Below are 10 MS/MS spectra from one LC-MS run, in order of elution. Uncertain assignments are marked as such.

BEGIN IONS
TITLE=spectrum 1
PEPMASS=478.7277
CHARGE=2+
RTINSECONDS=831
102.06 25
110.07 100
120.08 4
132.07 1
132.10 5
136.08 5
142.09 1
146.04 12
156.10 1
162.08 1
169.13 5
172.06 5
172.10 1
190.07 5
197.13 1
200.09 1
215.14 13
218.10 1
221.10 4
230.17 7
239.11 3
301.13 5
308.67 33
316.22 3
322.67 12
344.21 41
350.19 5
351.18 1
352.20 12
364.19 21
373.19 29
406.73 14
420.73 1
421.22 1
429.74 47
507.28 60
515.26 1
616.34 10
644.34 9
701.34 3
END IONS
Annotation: nothing assigned
Potential peptides: not identified

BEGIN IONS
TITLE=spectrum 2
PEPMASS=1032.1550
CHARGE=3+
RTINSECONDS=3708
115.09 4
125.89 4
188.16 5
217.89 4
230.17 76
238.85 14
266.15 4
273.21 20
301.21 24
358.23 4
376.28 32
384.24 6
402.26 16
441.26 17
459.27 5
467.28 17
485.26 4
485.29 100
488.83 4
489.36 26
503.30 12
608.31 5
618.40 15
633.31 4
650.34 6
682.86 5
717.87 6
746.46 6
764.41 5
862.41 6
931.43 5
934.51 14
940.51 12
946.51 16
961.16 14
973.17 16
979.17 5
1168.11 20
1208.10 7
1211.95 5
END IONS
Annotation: nothing assigned
Potential peptides: unassigned

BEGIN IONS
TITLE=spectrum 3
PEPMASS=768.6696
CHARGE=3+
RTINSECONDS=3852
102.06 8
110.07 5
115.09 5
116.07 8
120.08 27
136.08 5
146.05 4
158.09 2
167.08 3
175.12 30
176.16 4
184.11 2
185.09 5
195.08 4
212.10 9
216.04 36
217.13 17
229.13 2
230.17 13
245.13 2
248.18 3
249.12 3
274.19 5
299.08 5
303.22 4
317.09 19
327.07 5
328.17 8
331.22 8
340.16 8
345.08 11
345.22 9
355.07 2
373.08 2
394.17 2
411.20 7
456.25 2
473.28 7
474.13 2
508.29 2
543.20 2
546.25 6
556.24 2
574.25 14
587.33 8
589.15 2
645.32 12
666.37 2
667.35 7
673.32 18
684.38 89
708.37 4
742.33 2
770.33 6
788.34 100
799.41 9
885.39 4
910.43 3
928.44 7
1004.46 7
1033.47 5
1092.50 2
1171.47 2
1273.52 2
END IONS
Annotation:
- 788.34: b(4)
- 684.38: y(6)
- 216.04: immonium Y(ph)
- 175.12: y(1)
- 120.08: immonium F
- 317.09: int. TY[Phospho]-CO
- 673.32: b(3)
- 217.13: int. PF-CO
- 574.25: b(2)
- 230.17: tag ion
- 645.32: a(3)
- 345.08: int. TY[Phospho]
- 799.41: y(7)
- 345.22: y(3)
- 212.10: int. PN
- 331.22: b(1)
- 587.33: y(5)
- 340.16: int. PNQ
- 102.06: immonium E
- 667.35: y(6)-NH3
- 411.20: int. PNQA
- 473.28: y(4)
- 928.44: y(8)
- 546.25: a(2)
- 770.33: b(4)-H2O
- 274.19: y(2)
- 136.08: immonium Y
- 327.07: int. TY[Phospho]-H2O
- 303.22: a(1)
- 885.39: b(5)
- 249.12: int. FT
- 910.43: y(8)-H2O
- 158.09: y(1)-NH3
- 474.13: int. TY[Phospho]E
- 373.08: int. Y[Phospho]E
- 456.25: y(4)-NH3
- 589.15: int. TY[Phospho]ED
- 184.11: int. PN-CO
- 556.24: b(2)-H2O
- 245.13: int. PF
- 1171.47: y(9)
- 355.07: int. Y[Phospho]E-H2O
Potential peptides:
1. [TMT6plex]-TY[Phospho]VDPFTY[Phospho]EDPNQAVR: 95%
2. [TMT6plex]-TY[Phospho]VDPFT[Phospho]YEDPNQAVR: 5%
Protein: Ephrin type-A receptor 4 (EPHA4, P54764); Taxon: Homo sapiens

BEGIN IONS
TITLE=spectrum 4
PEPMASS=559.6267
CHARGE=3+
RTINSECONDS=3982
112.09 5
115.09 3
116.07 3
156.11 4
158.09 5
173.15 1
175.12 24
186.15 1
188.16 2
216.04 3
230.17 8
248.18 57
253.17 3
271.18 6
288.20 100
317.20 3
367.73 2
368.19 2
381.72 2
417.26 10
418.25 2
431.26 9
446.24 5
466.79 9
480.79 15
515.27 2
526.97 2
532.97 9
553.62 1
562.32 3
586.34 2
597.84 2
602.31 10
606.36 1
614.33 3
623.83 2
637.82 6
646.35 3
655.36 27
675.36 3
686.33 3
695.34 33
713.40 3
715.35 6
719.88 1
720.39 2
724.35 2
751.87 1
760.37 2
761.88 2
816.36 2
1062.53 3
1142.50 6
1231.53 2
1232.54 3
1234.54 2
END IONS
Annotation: nothing assigned
Potential peptides: not identified

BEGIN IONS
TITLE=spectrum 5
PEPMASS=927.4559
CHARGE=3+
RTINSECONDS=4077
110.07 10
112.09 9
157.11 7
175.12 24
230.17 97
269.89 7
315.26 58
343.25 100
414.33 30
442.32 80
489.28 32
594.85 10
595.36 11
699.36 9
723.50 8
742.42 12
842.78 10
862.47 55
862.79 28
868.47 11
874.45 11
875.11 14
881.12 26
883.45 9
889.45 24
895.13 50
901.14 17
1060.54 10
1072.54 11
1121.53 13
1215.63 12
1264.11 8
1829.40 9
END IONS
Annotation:
- 343.25: b(1)
- 230.17: tag ion
- 442.32: b(2)
- 315.26: a(1)
- 489.28: y(4)
- 414.33: a(2)
- 175.12: y(1)
- 742.42: b(12)-H3PO4²⁺
- 595.36: b(9)²⁺ isotope
- 110.07: immonium H
- 594.85: b(9)²⁺
- 112.09: immonium R-NH3
- 157.11: y(1)-H2O
Potential peptides:
1. [TMT6plex]-LVPTGPTHREPS[Phospho]PVRY[Phospho]DNLSR: 55%
2. [TMT6plex]-LVPT[Phospho]GPTHREPSPVRY[Phospho]DNLSR: 20%
3. [TMT6plex]-LVPT[Phospho]GPTHREPS[Phospho]PVRYDNLSR: 5%
4. [TMT6plex]-LVPTGPT[Phospho]HREPSPVRY[Phospho]DNLSR: 5%
Protein: Palmitoyltransferase ZDHHC5 (ZDHHC5, Q9C0B5); Taxon: Homo sapiens

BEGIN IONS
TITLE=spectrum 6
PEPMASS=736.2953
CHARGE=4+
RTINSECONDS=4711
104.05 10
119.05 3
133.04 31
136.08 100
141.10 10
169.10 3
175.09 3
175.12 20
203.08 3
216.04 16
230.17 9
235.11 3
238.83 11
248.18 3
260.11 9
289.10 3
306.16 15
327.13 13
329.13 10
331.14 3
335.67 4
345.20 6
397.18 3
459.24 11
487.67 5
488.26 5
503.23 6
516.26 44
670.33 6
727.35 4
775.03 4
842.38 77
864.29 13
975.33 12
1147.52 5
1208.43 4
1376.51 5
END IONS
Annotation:
- 136.08: immonium Y
- 842.38: b(8)
- 516.26: b(4)
- 133.04: immonium C(cam)
- 175.12: y(1)
- 216.04: immonium Y(ph)
- 306.16: y(2)
- 864.29: y(6)
- 327.13: int. PGGD
- 975.33: y(7)-NH3
- 459.24: b(3)
- 104.05: immonium M
- 141.10: int. PA-CO
- 329.13: int. AC[Carbamidomethyl]P
- 230.17: tag ion
- 260.11: int. AMG
- 670.33: b(6)
- 345.20: b(1)
- 1376.51: y(11)
- 488.26: a(4)
- 487.67: y(7)-H2O²⁺
- 1147.52: b(11)
- 727.35: b(7)
- 1208.43: y(9)
- 331.14: int. AAMG
- 289.10: int. GAC[Carbamidomethyl]
- 203.08: int. AM
- 235.11: int. YA
- 175.09: int. AM-CO
- 169.10: int. PA
Potential peptides:
1. [TMT6plex]-DGGGPGGDYAAMGAC[Carbamidomethyl]PASEQGY[Phospho]EEMR: 90%
Protein: Receptor tyrosine-protein kinase erbB-3 (ERBB3, P21860); Taxon: Homo sapiens

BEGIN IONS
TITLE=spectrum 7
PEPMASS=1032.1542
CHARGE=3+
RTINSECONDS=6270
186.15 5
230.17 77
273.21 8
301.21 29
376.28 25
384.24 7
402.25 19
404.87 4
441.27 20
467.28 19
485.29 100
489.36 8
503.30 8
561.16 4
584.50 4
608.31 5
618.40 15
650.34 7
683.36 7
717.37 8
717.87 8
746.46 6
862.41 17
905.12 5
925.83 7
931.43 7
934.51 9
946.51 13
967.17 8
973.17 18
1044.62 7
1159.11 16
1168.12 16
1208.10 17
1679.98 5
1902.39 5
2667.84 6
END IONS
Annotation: nothing assigned
Potential peptides: not identified

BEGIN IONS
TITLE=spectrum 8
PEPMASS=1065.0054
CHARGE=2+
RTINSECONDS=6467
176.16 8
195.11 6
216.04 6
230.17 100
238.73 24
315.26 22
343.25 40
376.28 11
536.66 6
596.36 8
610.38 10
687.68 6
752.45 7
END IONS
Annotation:
- 230.17: tag ion
- 343.25: b(1)
- 315.26: a(1)
- 376.28: y(1)
- 610.38: y(3)
- 596.36: b(4)-H3PO4
- 752.45: y(5)
- 216.04: immonium Y(ph)
Potential peptides:
1. [TMT6plex]-LPSS[Phospho]PVY[Phospho]EDAASFK[TMT6plex]: 70%
2. [TMT6plex]-LPS[Phospho]SPVY[Phospho]EDAASFK[TMT6plex]: 15%
Protein: Src substrate cortactin (CTTN, Q14247); Taxon: Homo sapiens

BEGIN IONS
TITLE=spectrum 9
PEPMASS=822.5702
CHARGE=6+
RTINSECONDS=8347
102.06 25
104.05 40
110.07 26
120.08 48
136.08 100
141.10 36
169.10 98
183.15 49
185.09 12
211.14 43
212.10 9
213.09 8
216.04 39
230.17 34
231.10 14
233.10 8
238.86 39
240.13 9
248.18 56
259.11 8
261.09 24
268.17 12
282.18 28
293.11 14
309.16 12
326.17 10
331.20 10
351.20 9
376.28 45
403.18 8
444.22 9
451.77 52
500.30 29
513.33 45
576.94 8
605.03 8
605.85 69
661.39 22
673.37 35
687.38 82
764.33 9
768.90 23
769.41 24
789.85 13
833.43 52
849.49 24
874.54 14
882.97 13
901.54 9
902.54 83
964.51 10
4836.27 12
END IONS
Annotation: nothing assigned
Potential peptides: unassigned

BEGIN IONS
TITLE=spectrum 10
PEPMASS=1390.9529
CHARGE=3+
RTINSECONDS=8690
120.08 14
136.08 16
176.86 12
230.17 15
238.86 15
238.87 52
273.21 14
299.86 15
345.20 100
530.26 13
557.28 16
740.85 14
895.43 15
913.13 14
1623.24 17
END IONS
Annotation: nothing assigned
Potential peptides: not identified

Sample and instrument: This one is from Homo sapiens. Sample conditions: material: epithelial cells; health: HER2-positive breast cancer; extract: phosphotyrosine immunoprecipitation and IMAC phosphopeptide enrichment. Cleavage enzyme: trypsin. The instrument in this experiment was Q Exactive; ions were fragmented by HCD.